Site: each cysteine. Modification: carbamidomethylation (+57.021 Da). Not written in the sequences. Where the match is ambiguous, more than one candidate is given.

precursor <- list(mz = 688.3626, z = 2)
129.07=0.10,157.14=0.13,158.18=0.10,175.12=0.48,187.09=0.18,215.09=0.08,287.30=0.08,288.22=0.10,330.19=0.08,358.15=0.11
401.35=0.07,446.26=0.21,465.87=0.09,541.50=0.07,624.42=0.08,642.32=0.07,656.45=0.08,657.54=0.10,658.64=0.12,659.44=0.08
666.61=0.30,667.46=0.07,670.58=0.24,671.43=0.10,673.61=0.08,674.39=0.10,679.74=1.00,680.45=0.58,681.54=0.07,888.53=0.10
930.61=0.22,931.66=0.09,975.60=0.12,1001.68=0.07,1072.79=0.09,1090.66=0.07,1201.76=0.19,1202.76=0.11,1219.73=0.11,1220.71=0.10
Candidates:
- RETTLTVEAAER, probability 99%
Mods: none
Chemical formula: C56H98N18O22
Theoretical neutral mass: 1374.7103 Da
Explained intensity: 56%
Backbone bonds with an ion: 8 of 11
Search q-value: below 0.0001
Neutral mass: 1374.711 Da
Fragment ions: a1 129.07 | y1-H2O 157.14 | y1 175.12 | y2-NH3 287.30 | y3-NH3 358.15 | b7++ 401.35 | y4 446.26 | b8++ 465.87 | y6-H2O 656.45 | y6 674.39 | precursor-H2O++ 679.74 | y8 888.53 | b8 930.61 | b8 13C 931.66 | b9 1001.68 | y10 1090.66 | b11 1201.76 | b11 13C 1202.76 | y11 1219.73 | y11 13C 1220.71

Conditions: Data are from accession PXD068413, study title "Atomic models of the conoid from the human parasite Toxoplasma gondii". Taxon: Toxoplasma gondii. Cryo-EM structures of the Toxoplasma gondii conoid complexes were determined and conoid proteins identified. Proteomics of isolated conoid preparations (gel-separated, pooled sections) supported protein identification; a single run is deposited. The proteins had been digested by trypsin. MS used: Orbitrap Eclipse. Expect fragment mass errors of up to 0.5 m/z.